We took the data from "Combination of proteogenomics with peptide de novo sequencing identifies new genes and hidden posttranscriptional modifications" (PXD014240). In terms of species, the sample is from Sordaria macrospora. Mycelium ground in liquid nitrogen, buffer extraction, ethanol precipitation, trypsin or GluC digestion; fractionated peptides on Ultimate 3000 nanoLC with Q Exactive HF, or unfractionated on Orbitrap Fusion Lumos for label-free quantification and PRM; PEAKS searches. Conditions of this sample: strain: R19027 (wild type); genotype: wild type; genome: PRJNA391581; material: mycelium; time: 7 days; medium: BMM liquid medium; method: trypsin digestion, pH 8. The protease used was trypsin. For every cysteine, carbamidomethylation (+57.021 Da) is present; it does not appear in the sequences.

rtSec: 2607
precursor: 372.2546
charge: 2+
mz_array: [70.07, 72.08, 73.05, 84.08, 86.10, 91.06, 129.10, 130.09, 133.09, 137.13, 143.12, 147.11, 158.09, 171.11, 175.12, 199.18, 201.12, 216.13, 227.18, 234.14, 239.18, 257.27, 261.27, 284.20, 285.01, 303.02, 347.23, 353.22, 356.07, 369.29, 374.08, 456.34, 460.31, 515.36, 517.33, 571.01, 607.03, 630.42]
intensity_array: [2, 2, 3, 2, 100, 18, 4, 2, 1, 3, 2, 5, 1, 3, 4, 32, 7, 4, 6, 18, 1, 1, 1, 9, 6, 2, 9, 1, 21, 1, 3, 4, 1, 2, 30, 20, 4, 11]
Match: ILGLLSK
Confidence in the match: uncertain
Lower-ranked matches: LLGLLSK (uncertain)
Neutral mass: 742.495 Da
Fragment annotation for the first candidate:
84.08 → immonium K-NH3
86.10 → immonium L/I
129.10 → y1-H2O+
130.09 → y1-NH3+
143.12 → int. LG-CO
147.11 → y1+
171.11 → int. LG
199.18 → a2+
201.12 → int. LS
216.13 → y2-H2O+
227.18 → b2+
234.14 → y2+
284.20 → b3+
347.23 → y3+
460.31 → y4+
517.33 → y5+
630.42 → y6+